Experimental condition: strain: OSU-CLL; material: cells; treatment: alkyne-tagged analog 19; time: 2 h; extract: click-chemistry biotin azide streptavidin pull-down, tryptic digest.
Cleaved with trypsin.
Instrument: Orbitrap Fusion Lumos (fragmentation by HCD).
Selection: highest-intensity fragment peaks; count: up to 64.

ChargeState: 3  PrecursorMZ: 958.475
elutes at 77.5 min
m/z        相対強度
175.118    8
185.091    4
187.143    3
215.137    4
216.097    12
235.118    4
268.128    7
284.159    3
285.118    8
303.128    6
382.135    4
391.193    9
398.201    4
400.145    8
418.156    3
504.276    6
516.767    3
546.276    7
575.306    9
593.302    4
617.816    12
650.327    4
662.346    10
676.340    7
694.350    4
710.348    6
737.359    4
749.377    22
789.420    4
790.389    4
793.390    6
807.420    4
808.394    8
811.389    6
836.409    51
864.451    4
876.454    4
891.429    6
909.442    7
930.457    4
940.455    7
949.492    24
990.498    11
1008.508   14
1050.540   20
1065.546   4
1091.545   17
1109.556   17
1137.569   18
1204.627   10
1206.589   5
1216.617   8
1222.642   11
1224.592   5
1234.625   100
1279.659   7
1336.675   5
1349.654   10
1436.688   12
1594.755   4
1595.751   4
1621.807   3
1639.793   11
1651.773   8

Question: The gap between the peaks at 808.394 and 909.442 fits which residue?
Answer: Gap 101.048: threonine (T), residue mass 101.048.

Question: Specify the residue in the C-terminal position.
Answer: Arginine (R).

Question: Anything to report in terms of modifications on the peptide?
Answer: The answer is no.

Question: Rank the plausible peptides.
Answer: SQSLPHSATVTLGGTSDPSTLSSSALSER (prob. 99%)

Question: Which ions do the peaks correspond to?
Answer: 175.118 -> y1, 185.091 -> internal-PS, 187.143 -> internal-TL-CO, 215.137 -> internal-TL, 216.097 -> b2, 235.118 -> internal-PH, 285.118 -> b3-H2O, 303.128 -> b3, 391.193 -> y3, 398.201 -> b4-H2O, 504.276 -> y4, 516.767 -> y10-H2O(2+), 546.276 -> b11-H2O(2+), 575.306 -> y5, 593.302 -> internal-PHSATV, 617.816 -> y12(2+), 650.327 -> b6, 662.346 -> y6, 737.359 -> b7, 749.377 -> y7, 790.389 -> b8-H2O, 808.394 -> b8, 811.389 -> b17-H2O(2+), 836.409 -> y8, 891.429 -> b9-H2O, 909.442 -> b9, 949.492 -> y9, 990.498 -> b10-H2O, 1008.508 -> b10, 1050.540 -> y10, 1091.545 -> b11-H2O, 1109.556 -> b11, 1137.569 -> y11, 1204.627 -> b12-H2O, 1216.617 -> y12-H2O, 1222.642 -> b12, 1234.625 -> y12, 1279.659 -> b13, 1336.675 -> b14, 1349.654 -> y13, 1436.688 -> y14, 1594.755 -> y16, 1595.751 -> y16 M+1, 1639.793 -> b17, 1651.773 -> y17

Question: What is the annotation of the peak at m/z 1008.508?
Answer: The peak at m/z 1008.508 comes from b10, that is, the first 10 residues (SQSLPHSATV), charge 1+.

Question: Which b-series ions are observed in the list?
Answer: b2, b3, b6, b7, b8, b9, b10, b11, b12, b13, b14 and b17.

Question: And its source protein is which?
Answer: TBC1 domain family member 22A (TBC1D22A, Q8WUA7), residues 165 to 193.